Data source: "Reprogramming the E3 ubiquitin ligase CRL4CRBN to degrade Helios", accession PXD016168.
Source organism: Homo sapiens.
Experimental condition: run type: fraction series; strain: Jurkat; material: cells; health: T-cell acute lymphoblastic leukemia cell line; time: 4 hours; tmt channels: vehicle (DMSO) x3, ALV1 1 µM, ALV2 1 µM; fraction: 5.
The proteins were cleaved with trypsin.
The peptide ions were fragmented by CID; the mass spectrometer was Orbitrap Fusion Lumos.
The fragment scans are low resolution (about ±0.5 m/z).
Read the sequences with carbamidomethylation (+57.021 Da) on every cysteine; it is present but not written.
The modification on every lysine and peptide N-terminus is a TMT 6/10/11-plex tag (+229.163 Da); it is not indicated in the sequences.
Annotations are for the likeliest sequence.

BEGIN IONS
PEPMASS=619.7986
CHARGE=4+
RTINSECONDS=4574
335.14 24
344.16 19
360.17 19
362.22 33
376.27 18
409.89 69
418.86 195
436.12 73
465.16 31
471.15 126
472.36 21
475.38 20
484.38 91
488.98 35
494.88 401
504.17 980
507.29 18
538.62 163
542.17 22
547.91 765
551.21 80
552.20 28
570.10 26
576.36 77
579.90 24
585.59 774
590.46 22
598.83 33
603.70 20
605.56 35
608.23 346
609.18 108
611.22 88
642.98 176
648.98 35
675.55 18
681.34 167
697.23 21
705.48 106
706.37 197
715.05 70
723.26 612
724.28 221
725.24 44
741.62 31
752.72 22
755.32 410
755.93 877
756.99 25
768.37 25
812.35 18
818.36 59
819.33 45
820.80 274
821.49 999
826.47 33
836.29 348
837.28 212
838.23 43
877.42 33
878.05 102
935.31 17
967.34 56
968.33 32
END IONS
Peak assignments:
335.14	y2
418.86	y7++
436.12	y3
471.15	b11+++
484.38	y8++
504.17	b12+++
547.91	b13+++
551.21	y4
552.20	y4 isotope
585.59	b14+++
608.23	y5
609.18	y5 isotope
642.98	b16+++
648.98	b10++
681.34	b17+++
723.26	y6
724.28	y6 isotope
755.32	b12++
818.36	y7-H2O
820.80	b13++
836.29	y7
837.28	y7 isotope
877.42	b14++
967.34	y8
968.33	y8 isotope
Candidate: GFPYGHLHASNVMLDGDTCR
Confidence: 0.99
PTMs: only the fixed ones | Chemical formula: C104[13C]4H163N30[15N]O32S2 | Monoisotopic mass: 2475.1626 Da | Share of listed intensity explained: 62% | Bond coverage: 9 of 19 | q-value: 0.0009 | From protein: PX domain-containing protein kinase-like protein (PXK, Q7Z7A4) | Residues: 283-302